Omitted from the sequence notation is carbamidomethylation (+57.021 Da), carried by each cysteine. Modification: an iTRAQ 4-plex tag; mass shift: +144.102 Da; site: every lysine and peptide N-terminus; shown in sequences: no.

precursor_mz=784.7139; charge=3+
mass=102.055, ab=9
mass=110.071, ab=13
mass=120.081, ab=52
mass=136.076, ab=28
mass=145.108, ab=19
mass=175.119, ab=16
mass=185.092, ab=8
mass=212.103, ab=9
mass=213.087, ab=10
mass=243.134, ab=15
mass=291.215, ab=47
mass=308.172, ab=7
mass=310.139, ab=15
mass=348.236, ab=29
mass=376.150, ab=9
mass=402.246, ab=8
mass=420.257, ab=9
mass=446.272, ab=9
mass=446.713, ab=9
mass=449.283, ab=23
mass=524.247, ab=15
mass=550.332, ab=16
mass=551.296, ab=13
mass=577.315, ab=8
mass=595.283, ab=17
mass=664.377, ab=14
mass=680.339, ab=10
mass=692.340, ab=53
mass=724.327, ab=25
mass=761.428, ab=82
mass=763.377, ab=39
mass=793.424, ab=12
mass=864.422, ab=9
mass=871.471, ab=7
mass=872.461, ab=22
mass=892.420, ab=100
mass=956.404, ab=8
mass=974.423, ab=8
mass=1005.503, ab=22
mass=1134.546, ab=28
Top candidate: YSEAEYSPPDYIIEMEK [confident, 99%]
Modified residues: only the fixed ones; Chemical formula: C101[13C]6H158N20[15N]2O35S; Calculated monoisotopic mass: 2351.1123 Da; Error: +3.2 ppm; Share of listed intensity explained: 30%; Bond coverage: 10 of 16; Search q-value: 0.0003; Species: Mus musculus; Neutral mass: 2351.120 Da
Fragment matches: 102.055 = Imm-E, 136.076 = Imm-Y, 145.108 = cleaved tag, 291.215 = y(1), 308.172 = b(1), 310.139 = PPD internal, 376.150 = PDY internal, 402.246 = y(2)-H2O, 420.257 = y(2), 524.247 = b(3), 551.296 = y(3), 595.283 = b(4), 680.339 = y(4), 724.327 = b(5), 793.424 = y(5), 956.404 = b(7)-H2O, 974.423 = b(7)

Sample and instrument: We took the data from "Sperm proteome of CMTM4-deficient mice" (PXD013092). Organism: Mus musculus. Experimental condition: material: sperm; itraq mix: Cmtm4 knockout and wild type. Proteins were cut into peptides with trypsin. Data acquired on Q Exactive.